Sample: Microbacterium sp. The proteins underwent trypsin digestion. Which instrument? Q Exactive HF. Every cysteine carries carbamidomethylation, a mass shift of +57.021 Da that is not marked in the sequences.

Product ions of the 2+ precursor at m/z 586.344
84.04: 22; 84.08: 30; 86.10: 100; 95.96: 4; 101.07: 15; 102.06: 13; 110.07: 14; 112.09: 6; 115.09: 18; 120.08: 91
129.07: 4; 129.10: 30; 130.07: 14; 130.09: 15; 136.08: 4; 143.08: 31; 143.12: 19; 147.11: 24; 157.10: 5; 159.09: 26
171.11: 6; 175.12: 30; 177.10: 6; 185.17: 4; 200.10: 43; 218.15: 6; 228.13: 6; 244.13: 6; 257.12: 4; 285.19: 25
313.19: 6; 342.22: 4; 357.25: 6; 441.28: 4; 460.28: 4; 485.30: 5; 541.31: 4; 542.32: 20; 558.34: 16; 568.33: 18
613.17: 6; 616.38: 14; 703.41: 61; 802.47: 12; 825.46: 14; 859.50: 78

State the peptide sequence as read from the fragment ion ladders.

Charge 2+ and m/z 586.344 put the neutral mass of the precursor at 1170.673 Da.

y ladder, starting at 19.018 for water plus a proton, read from the C-terminus:
y1 175.12: +156.10 = R
y? 616.38: +441.26 = a gap that this step does not resolve
y? 703.41: +87.03 = S
y? 802.47: +99.06 = V
y? 859.50: +57.03 = G
Last y ion to MH+: 312.18 = a gap that this step does not resolve

b ions read from the N-terminal end; the starting point is a proton (1.007):
b2 143.08: +142.07 = a gap consistent with A + A
b3 200.10: +57.02 = G
b4 313.19: +113.09 = L/I

Partial sequence: (142.07 Da)GLGVS(441.26 Da)R. Read L as L or I.

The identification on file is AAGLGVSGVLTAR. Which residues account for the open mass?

Gap 142.07 -> AA (142.074)
Gap 441.26 -> GVLTA (441.259)
Peptide mass: 1170.672 Da (calculated).

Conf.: 0.99
Labelled peaks:
imm. L/I: 86.10
internal AG-CO: 101.07
imm. R-NH3: 112.09
a_2+: 115.09
internal AG: 129.07
internal GV-CO: 129.10
b_2+: 143.08
internal GL-CO: 143.12
internal GV: 157.10
internal GL: 171.11
y_1+: 175.12
b_3+: 200.10
internal GLG: 228.13
internal GVS: 244.13
a_4+: 285.19
b_4+: 313.19
y_12-NH3++: 542.32
y_6+: 616.38
y_7+: 703.41
y_8+: 802.47
y_9+: 859.50